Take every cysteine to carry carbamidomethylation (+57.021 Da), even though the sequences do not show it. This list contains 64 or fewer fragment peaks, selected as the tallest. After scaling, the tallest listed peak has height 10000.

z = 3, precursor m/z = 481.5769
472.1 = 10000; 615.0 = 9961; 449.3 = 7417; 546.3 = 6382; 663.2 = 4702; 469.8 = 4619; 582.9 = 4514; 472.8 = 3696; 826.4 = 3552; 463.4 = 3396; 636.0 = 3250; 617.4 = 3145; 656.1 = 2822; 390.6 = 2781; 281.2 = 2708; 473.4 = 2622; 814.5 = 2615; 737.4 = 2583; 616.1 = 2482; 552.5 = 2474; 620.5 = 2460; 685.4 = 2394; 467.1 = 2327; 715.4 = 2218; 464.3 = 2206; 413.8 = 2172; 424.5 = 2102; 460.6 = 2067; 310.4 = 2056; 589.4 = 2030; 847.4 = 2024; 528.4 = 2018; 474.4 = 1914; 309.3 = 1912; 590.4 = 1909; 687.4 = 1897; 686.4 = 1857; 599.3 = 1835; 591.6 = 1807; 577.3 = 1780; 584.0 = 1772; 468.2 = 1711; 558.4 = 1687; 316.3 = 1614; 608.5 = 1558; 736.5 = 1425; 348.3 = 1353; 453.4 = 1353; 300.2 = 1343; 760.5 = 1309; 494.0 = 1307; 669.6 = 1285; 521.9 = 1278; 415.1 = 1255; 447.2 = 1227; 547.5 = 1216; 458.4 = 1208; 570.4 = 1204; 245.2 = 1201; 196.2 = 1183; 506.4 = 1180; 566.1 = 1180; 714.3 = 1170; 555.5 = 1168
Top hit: IFASDEYAGTLQK
Estimated confidence: 90%
Mods: none | Calculated monoisotopic mass: 1441.7089 Da | Mass error: -0.0 ppm | Intensity explained: 20% | Bonds covered: 3 of 12 | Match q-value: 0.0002 | Order not fixed by the main ion series: I1-E6, G9-K13
What each peak is:
- y6++, 309.3
- b7++, 413.8
- b8++, 449.3
- b10++ or y5-H2O, 528.4
- y5, 546.3
- y5 13C, 547.5
- y6, 617.4
- b6, 663.2
- b7, 826.4

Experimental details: The sample was obtained from Magallana gigas. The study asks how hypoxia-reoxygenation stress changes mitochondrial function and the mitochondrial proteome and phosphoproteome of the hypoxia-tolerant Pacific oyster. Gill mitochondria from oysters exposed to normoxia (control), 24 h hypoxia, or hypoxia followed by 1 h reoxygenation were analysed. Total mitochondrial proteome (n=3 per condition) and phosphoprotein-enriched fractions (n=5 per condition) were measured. Conditions of this sample: material: gill mitochondria; extract: phosphoprotein-enriched mitochondrial proteins. Protease used: trypsin. Fragment masses are of low resolution, good to about 0.5 m/z.